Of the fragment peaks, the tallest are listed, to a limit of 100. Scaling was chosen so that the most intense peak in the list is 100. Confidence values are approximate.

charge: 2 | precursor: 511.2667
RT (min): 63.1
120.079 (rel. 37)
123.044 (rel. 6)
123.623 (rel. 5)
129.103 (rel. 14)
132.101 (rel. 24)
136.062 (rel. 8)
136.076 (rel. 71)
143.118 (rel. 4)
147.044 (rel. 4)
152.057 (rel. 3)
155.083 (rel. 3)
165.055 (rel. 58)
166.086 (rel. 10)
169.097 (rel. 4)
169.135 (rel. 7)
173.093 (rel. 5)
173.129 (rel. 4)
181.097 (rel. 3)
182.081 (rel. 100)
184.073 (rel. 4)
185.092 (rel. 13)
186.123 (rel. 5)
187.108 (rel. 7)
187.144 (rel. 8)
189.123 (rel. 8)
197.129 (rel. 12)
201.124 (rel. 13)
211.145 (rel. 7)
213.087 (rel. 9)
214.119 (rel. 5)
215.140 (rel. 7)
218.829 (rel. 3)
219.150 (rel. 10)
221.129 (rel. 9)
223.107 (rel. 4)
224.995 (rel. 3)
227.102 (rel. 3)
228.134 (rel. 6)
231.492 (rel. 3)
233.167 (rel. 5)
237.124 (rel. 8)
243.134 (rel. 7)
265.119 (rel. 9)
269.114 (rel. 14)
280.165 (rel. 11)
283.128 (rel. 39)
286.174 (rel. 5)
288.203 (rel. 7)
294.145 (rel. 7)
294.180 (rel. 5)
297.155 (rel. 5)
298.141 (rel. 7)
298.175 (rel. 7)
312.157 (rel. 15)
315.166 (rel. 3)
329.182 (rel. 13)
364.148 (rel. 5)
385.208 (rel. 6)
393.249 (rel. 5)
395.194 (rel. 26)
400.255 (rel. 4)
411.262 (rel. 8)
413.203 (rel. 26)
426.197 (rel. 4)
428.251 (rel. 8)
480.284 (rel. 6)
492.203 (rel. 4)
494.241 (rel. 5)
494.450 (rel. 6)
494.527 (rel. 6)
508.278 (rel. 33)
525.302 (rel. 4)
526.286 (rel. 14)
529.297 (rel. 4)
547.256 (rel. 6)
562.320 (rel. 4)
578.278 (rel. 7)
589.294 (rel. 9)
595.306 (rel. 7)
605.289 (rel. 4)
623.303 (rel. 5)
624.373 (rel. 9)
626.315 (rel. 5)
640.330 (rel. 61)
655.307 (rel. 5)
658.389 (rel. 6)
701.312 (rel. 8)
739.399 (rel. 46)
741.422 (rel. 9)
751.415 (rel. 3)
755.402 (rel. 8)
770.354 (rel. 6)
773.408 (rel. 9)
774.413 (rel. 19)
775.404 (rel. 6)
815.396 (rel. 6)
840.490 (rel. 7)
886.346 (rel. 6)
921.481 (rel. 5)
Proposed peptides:
* DPVTLNVTY (high)
Modified residues: none | Chemical formula: C46H72N10O16 | Theoretical neutral mass: 1020.5128 Da | Precursor error: +5.9 ppm | Explained intensity: 55% | Cleavages seen: 7 of 8 | Species: Homo sapiens | Neutral mass: 1020.519 Da
Peak identities: 136.076: immonium Y, 169.135: internal PV-CO, 173.129: internal VT-CO, 182.081: y1, 185.092: a2, 186.123: internal NV-CO, 187.144: internal TL-CO, 197.129: internal PV, 201.124: internal VT, 213.087: b2, 214.119: internal NV, 215.140: internal TL, 228.134: internal LN, 265.119: y2-H2O, 280.165: internal PVT-H2O, 283.128: y2, 294.145: b3-H2O, 297.155: internal NVT-H2O, 298.175: internal PVT, 312.157: b3, 315.166: internal NVT, 329.182: internal TLN, 385.208: a4, 395.194: b4-H2O, 411.262: internal PVTL, 413.203: b4, 428.251: internal VTLN, 508.278: b5-H2O, 525.302: internal PVTLN, 526.286: b5, 623.303: b6-NH3, 624.373: internal PVTLNV, 640.330: b6, 739.399: b7

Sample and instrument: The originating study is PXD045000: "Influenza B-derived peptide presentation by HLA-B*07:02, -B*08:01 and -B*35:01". Source organism: Homo sapiens. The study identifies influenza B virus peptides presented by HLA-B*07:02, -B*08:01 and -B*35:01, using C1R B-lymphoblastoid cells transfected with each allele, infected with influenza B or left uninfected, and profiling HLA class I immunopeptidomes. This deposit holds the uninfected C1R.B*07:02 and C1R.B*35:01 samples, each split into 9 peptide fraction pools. Experimental condition: strain: C1R.B*35:01; material: B-lymphoblastoid cells; genotype: transfected with HLA-B*35:01; treatment: uninfected; extract: HLA class I peptides immunopurified with W6/32 antibody; fraction: pool 8. These peptides were analyzed without prior protease digestion. What were the spectra measured on? Q Exactive.